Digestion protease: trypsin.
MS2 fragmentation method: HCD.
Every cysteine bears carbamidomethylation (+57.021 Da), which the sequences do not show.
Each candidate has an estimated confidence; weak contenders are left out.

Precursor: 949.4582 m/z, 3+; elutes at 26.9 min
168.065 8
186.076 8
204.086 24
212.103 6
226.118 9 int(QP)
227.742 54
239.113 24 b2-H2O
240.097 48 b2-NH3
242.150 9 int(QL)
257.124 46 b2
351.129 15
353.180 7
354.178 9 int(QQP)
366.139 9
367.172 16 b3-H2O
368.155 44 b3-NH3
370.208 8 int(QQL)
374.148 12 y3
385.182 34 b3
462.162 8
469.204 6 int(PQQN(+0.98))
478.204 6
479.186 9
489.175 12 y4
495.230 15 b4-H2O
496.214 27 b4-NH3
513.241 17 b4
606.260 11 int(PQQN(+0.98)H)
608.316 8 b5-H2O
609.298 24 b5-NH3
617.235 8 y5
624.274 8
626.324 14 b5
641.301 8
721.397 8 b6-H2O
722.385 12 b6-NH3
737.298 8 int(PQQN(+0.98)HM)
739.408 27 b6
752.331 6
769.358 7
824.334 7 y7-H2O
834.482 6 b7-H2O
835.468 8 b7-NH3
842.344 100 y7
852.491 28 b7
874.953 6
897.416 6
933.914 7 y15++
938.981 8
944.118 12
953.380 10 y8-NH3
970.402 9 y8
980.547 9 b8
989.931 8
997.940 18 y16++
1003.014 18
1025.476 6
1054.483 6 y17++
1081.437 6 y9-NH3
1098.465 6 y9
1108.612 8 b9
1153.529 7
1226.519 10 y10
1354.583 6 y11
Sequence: QQQQLLIQQQQQQQQQPQQN(+0.98)HMS (98%)
PTMs: deamidation on N20; Molecular formula: C116H188N40O42S; Theoretical neutral mass: 2845.3526 Da; Intensity explained: 73%; Backbone bonds with an ion: 16 of 22; Observed mass: 2845.353 Da